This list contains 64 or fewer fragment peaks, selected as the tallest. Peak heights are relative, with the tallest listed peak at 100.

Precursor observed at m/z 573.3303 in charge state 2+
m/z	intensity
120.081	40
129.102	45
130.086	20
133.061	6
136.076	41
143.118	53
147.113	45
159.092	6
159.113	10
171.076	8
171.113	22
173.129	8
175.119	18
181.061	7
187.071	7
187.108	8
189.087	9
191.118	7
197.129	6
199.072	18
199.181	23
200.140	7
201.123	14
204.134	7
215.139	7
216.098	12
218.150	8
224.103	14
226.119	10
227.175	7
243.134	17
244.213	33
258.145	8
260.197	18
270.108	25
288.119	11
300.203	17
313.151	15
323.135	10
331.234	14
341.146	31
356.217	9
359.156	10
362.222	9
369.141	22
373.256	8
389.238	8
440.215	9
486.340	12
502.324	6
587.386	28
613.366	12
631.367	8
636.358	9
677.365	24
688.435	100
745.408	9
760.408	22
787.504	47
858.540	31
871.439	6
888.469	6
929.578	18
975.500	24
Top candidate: ESAAVTTIVVR
Probability: 0.99
Chemical formula: C49H88N14O17
Monoisotopic mass: 1144.6452 Da
Share of listed intensity explained: 33%
Bond coverage: 8 of 10
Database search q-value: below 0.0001
Stretches of unproven order: E1-S2
Ions assigned: y1 175.119; y3 373.256; y4 486.340; y5 587.386; y6 688.435; y7 787.504; y8 858.540; y9 929.578; b3 288.119; b4 359.156; b2-H2O 199.072; b3-H2O 270.108; b4-H2O 341.146; b5-H2O 440.215; a2 189.087

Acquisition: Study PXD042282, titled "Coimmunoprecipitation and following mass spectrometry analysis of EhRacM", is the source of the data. Derived from Entamoeba histolytica HM-1:IMSS. The proteins had been digested by trypsin. The instrument in this experiment was Orbitrap Fusion Lumos.